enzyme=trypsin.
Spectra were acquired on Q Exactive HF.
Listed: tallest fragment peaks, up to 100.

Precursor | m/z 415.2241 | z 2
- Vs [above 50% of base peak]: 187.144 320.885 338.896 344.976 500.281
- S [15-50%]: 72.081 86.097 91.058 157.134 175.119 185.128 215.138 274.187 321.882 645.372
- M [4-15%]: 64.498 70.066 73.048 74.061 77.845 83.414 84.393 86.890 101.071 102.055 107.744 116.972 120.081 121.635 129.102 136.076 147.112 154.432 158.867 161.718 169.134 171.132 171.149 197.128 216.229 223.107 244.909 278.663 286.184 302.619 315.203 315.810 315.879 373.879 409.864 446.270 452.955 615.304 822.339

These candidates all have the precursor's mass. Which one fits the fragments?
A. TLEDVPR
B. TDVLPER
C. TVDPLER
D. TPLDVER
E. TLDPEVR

Answer: E, TLDPEVR. The counts of b and y ions that match are 3 for A, 1 for B, 1 for C, 1 for D and 5 for E.

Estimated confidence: 85%
What each peak is:
* 175.119 = y_1 +R
* 274.187 = y_2 +V
* 500.281 = y_4 +PE
* 615.304 = y_5 +D
* 215.138 = b_2 +TL
* 197.128 = b_2-H2O
* 74.061 = a_1
* 187.144 = a_2
* 70.066 = immonium P
* 72.081 = immonium V
* 86.097 = immonium L/I
* 102.055 = immonium E